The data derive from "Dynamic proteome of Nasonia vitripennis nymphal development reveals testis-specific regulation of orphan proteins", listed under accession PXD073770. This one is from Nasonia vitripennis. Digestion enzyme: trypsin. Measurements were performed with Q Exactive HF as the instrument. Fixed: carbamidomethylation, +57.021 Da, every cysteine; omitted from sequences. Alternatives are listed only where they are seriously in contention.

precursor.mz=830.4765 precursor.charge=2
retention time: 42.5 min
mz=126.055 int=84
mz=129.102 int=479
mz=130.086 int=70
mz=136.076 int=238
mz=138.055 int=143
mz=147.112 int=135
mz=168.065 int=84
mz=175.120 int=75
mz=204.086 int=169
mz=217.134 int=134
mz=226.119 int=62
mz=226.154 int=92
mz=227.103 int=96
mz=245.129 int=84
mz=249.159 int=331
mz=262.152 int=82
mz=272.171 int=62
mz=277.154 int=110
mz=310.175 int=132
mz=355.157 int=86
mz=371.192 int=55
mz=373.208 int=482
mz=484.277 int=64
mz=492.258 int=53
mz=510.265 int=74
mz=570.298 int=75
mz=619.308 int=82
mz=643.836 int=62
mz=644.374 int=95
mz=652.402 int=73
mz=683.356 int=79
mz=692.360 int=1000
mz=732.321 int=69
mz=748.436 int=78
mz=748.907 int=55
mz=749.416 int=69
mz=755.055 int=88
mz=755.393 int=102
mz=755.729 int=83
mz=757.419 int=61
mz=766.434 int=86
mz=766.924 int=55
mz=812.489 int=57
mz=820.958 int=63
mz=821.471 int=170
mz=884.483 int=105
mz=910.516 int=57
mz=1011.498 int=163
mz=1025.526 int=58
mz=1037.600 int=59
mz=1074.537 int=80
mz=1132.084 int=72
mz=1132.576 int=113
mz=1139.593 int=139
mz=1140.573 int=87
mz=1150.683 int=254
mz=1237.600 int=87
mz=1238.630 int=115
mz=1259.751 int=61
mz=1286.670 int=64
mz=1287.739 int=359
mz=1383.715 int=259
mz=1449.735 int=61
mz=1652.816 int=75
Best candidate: LREVVETPLLHPEK [fairly confident, 90%]
Chemical formula: C75H126N20O22
Bond coverage: 4 of 13
Organism: Nasonia vitripennis
Measured neutral mass: 1658.938 Da
Order taken from the database: L1-L9, P12-E13
Peak identities: {"y3": 373.208, "y1-H2O": 129.102, "b11": 1287.739, "b10": 1150.683, "precursor-H2O 2+": 821.471, "y1": 147.112, "b11 2+": 644.374, "y4": 510.265, "y1-NH3": 130.086, "b13 2+": 757.419, "a11": 1259.751, "b9": 1037.600, "b13-NH3 2+": 748.907, "y4-H2O": 492.258}
Probably mixed in: YLPFKEDDKTLYK [z=2] - b2 277.154, y2 310.175, y5 652.402, y8 1011.498, y9 1139.593, b10 1237.600, y11 1383.715